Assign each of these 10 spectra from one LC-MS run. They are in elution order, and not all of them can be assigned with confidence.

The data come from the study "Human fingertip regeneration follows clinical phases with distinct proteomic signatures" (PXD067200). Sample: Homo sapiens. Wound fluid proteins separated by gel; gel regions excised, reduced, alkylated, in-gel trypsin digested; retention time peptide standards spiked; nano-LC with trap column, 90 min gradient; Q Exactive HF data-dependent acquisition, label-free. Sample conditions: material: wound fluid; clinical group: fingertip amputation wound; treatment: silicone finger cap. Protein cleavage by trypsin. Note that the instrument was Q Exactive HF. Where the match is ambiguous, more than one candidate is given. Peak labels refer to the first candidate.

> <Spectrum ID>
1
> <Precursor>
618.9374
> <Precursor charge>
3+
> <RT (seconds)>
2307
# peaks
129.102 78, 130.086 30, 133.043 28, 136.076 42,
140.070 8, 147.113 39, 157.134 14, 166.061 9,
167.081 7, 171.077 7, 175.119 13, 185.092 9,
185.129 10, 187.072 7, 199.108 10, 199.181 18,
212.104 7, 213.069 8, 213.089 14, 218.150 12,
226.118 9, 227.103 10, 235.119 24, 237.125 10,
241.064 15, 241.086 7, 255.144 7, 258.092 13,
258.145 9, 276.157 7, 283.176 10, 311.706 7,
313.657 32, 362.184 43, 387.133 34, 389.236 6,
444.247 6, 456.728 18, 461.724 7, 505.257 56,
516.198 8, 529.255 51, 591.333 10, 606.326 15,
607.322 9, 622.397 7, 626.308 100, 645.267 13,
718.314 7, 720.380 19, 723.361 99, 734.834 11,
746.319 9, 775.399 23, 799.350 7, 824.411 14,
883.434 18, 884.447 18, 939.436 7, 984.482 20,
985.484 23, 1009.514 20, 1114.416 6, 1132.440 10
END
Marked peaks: y1+ +R at 175.119; y4+ +PC[Carbamidomethyl]P at 529.255; y5+ +P at 626.308; y5++ at 313.657; y6+ +P at 723.361; y6++ at 362.184; y7+ +T at 824.411; y8+ +D at 939.436; y12++ at 734.834; b2+ +C[Carbamidomethyl]P at 258.092; b3+ +E at 387.133; b8++ at 516.198; b9+ +T at 1132.440; y2-NH3+ at 255.144; a1+ at 133.043; PK[Carbamidomethyl]SC[Carbamidomethyl]D internal at 645.267; PK[Carbamidomethyl]SC[Carbamidomethyl]DT internal at 746.319
Sequence: C[Carbamidomethyl]PEPK[Carbamidomethyl]SC[Carbamidomethyl]DTPPPC[Carbamidomethyl]PR
Estimated confidence: 70%

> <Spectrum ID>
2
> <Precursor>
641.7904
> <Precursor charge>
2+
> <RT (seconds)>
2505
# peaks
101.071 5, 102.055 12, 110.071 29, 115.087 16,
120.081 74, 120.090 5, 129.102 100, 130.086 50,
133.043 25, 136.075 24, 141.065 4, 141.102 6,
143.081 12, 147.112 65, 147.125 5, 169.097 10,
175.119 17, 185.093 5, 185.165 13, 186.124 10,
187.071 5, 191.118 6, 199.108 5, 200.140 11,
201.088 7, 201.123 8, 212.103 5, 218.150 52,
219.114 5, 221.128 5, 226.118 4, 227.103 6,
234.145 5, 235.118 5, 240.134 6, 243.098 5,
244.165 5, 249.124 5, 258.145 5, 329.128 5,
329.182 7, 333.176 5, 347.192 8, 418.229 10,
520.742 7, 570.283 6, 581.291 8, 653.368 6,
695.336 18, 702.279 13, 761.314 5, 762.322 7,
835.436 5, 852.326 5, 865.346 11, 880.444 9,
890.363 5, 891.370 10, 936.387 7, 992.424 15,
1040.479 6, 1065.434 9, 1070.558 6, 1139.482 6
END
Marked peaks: y1+ +K at 147.112; y2+ +A at 218.150; y3+ +E at 347.192; y7+ at 880.444; y8+ +C[Carbamidomethyl] at 1040.479; y8++ at 520.742; y9++ +V at 570.283; b2+ +[Formyl]-DV at 243.098; b7+ at 936.387; b8+ +E at 1065.434; y1-H2O+ at 129.102; y1-NH3+ at 130.086; y2-H2O+ at 200.140; y2-NH3+ at 201.123; y3-H2O+ at 329.182; immonium Q at 101.071; immonium E at 102.055; immonium C(cam) at 133.043; immonium Y at 136.075
Sequence: [Formyl]-DVC[Carbamidomethyl]KNYQEAK
Estimated confidence: 80%

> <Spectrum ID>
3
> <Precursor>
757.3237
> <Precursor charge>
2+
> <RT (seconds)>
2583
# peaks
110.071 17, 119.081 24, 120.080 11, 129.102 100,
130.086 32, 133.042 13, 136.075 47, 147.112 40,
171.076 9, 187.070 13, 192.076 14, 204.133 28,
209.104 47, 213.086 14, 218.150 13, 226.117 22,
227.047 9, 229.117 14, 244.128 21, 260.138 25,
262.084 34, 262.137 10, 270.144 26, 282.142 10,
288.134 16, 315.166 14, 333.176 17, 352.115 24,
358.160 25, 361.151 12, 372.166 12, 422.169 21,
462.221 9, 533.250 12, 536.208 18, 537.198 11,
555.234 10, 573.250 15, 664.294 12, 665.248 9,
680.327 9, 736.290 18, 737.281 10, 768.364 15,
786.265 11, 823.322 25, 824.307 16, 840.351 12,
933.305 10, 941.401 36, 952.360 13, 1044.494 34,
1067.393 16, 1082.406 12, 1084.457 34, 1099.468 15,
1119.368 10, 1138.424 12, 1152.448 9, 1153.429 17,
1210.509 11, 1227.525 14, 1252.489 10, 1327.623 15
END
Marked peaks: y1+ +K at 147.112; y2+ +G at 204.133; y3+ +E at 333.176; y4+ +E at 462.221; y5+ +A at 533.250; y6+ +F at 680.327; y7+ +C[Carbamidomethyl] at 840.351; y8+ +T at 941.401; y9+ +E[Methyl] at 1084.457; y11++ +DK at 664.294; b2+ +AD at 187.070; b5+ +DKE[Methyl] at 573.250; y1-H2O+ at 129.102; y1-NH3+ at 130.086; y3-H2O+ at 315.166; y7-NH3+ at 823.322; b5-H2O+ at 555.234; immonium F at 120.080; immonium C(cam) at 133.042
Sequence: ADDKE[Methyl]TC[Carbamidomethyl]FAEEGK
Estimated confidence: 90%
Molecular formula: C62H96N16O26S

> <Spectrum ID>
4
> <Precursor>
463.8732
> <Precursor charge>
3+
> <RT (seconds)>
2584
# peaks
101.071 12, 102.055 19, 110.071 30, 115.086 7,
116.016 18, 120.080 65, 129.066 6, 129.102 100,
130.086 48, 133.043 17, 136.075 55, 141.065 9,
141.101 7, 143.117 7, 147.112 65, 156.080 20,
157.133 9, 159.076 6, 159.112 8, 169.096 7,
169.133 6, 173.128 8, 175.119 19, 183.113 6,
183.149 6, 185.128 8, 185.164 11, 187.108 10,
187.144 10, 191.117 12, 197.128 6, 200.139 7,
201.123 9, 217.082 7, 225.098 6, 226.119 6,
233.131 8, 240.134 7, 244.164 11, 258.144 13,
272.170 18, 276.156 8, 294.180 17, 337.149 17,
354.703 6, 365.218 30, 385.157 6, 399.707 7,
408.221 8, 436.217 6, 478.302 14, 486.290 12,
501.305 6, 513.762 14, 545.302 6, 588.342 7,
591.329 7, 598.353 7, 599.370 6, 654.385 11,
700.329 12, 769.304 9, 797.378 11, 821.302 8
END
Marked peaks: y1+ +K at 147.112; y2+ +F at 294.180; y3+ +A at 365.218; y3++ at 183.113; y4+ +L at 478.302; b2+ +VS at 187.108; y1-H2O+ at 129.102; y1-NH3+ at 130.086; b2-H2O+ at 169.096; a2+ at 159.112; immonium E at 102.055; immonium H at 110.071; immonium F at 120.080; immonium C(cam) at 133.043
Sequence: VSHSED[Dehydrated]DC[Carbamidomethyl]LAFK
Estimated confidence: 15%
Alternative assignments: VSHSEDD[Dehydrated]C[Carbamidomethyl]LAFK (prob. 15%)
Same sequence; the site is what is uncertain.

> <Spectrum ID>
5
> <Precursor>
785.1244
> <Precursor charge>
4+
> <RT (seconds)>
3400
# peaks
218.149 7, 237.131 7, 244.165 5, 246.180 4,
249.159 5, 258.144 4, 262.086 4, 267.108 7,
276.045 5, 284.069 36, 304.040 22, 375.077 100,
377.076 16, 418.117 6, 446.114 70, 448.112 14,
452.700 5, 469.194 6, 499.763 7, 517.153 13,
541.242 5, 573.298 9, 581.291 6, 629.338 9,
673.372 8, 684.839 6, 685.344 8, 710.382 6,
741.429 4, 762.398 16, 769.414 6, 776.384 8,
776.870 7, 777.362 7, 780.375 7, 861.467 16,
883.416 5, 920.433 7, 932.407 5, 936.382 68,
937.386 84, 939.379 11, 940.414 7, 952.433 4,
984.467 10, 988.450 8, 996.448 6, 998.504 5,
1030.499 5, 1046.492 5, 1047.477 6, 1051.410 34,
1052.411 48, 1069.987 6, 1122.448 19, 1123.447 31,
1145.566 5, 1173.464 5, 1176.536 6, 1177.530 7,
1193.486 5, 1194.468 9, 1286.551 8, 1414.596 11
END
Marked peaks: none made
Sequence: not identified

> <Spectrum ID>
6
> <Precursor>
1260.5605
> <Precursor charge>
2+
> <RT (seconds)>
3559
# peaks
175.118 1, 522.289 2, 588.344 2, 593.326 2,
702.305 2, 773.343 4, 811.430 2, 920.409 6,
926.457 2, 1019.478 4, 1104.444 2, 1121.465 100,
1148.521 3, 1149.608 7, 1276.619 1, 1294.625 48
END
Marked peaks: none made
Sequence: not identified

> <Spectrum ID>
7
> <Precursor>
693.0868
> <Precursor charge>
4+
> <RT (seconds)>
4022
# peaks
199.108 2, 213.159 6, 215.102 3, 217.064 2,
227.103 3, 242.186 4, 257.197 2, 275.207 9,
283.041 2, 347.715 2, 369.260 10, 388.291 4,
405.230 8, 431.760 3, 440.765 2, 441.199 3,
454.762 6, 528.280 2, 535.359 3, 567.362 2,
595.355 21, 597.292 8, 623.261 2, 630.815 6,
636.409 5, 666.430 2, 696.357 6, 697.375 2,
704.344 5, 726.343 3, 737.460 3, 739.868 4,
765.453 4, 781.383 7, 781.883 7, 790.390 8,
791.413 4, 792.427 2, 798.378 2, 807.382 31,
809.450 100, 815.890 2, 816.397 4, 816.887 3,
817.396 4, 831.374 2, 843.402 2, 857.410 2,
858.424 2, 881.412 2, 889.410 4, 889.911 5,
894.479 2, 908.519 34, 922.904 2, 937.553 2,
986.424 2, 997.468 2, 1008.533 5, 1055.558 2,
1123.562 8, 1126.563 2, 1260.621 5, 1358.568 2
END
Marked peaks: none made
Sequence: unidentified

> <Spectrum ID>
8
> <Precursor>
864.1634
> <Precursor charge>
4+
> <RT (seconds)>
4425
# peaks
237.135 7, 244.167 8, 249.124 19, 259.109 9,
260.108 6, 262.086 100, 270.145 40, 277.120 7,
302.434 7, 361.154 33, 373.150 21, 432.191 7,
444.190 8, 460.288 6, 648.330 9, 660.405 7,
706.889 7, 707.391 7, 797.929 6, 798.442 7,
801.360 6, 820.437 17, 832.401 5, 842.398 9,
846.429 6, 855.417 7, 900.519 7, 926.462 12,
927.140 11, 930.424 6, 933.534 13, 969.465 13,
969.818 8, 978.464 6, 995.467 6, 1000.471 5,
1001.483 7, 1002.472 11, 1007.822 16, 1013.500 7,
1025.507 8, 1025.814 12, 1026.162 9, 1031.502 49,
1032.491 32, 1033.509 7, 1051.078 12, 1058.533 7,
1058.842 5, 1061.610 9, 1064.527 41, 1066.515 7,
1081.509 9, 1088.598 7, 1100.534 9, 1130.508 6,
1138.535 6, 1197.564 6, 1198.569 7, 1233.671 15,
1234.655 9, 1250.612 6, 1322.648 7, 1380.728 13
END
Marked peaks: y4+ at 460.288; y6+ +TV at 660.405; y7+ +C[Carbamidomethyl] at 820.437; y9+ +KL at 1061.610; y11+ +GD at 1233.671; y12+ +F at 1380.728; y14++ +TL at 797.929; y25+++ at 969.818; b2+ +TC[Carbamidomethyl] at 262.086; b3+ +V at 361.154; b4+ +A at 432.191; b20-H2O++ at 1130.508
Sequence: TC[Carbamidomethyl]VADESAENC[Carbamidomethyl]DK[Trimethyl]SLHTLFGDKLC[Carbamidomethyl]TVATLR
Estimated confidence: 30%

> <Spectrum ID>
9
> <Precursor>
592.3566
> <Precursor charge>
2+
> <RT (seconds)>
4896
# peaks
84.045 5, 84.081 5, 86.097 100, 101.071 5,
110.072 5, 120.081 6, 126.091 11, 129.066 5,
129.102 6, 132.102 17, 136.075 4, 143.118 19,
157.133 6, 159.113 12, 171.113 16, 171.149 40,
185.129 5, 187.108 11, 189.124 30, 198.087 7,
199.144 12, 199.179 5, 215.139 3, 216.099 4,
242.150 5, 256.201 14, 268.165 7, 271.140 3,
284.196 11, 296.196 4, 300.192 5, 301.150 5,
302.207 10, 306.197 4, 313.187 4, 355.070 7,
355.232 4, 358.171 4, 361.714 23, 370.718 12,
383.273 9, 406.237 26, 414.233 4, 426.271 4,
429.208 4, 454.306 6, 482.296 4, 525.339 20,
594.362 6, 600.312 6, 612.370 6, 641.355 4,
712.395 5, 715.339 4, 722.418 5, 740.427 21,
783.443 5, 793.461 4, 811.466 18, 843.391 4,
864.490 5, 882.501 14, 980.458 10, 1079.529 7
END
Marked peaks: y1+ +L at 132.102; y2+ +G at 189.124; y3+ +L at 302.207; b1+ +[Acetyl]-K at 171.113; b2+ +L at 284.196; b4+ +VA at 454.306; b5+ +A at 525.339; b6+ +S at 612.370; b7+ +Q at 740.427; b7++ at 370.718; b8+ +A at 811.466; b8++ at 406.237; b9+ +A at 882.501; y4-H2O+ at 355.232; y7-H2O+ at 641.355; y8-H2O+ at 712.395; y9-H2O+ at 783.443; b6-H2O+ at 594.362; b7-H2O+ at 722.418; b7-H2O++ at 361.714; b8-H2O+ at 793.461; b9-H2O+ at 864.490; a1+ at 143.118; a2+ at 256.201; AL-CO internal at 157.133; AL internal at 185.129; SQ-H2O internal at 198.087; SQ internal at 216.099; VAA internal at 242.150; QAA internal at 271.140; AALG internal at 313.187; AASQ internal at 358.171; immonium Q-NH3 at 84.045; immonium K-NH3 at 84.081; immonium L/I at 86.097; immonium Q at 101.071
Sequence: [Acetyl]-KLVAASQAALGL
Estimated confidence: 75%

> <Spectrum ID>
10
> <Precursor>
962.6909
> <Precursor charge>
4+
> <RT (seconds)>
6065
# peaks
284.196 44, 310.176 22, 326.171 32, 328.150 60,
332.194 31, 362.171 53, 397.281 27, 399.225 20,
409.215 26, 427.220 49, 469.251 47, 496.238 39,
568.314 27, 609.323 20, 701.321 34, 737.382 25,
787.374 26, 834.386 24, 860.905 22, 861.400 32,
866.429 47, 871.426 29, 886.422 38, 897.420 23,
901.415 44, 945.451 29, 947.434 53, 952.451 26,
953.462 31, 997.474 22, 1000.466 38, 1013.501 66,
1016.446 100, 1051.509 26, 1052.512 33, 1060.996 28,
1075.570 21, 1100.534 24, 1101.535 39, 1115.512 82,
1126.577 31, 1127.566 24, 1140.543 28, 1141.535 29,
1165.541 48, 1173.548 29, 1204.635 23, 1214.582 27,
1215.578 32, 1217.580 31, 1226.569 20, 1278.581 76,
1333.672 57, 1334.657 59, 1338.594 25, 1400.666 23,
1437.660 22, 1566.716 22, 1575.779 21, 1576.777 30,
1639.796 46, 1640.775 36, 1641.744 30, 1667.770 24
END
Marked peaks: none made
Sequence: unidentified